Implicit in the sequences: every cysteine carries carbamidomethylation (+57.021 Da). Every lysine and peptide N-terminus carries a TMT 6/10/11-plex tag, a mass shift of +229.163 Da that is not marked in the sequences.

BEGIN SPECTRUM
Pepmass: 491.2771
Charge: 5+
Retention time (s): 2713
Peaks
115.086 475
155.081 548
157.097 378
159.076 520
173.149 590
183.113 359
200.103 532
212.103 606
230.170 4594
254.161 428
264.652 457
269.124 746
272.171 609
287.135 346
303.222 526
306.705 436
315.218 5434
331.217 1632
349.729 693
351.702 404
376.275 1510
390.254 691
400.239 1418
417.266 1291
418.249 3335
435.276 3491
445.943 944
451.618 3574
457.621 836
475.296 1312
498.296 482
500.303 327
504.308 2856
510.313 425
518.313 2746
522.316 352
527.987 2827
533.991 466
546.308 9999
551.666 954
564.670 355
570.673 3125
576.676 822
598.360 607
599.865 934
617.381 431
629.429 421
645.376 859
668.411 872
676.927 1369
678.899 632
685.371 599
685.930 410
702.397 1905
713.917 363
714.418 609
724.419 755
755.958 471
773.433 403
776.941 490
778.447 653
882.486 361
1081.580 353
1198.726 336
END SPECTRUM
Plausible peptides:
#1 TSQVGAASAPAKES[+79.9663]PRK: 0.98
Modified residues: phosphorylation on S14; Formula: C94[13C]12H182N26[15N]3O34P; Calculated monoisotopic mass: 2451.3455 Da; Error: +1.5 ppm; Matched intensity: 54%; Neutral mass: 2451.349 Da; Stretches of unproven order: A7-S14, P15-R16
Labelled peaks:
157.097 internal VG
159.076 internal AS
200.103 internal GAA
230.170 intact tag
254.161 internal PR
287.135 internal GAAS
303.222 a1
306.705 y3-NH3^2
315.218 y3^2
331.217 b1
349.729 y4-H3PO4^2
376.275 y1
390.254 a2
400.239 b2-H2O
418.249 b2
518.313 a3
546.308 b3
617.381 a4
629.429 y3
645.376 b4
676.927 y8-H3PO4^2
685.371 b5-NH3
702.397 b5
755.958 y10-H3PO4^2
773.433 b6
1081.580 b10-H2O

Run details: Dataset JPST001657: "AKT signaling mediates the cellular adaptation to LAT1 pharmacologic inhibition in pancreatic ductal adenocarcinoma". This one is from Homo sapiens. For digestion, trypsin was used. Which instrument? Q Exactive.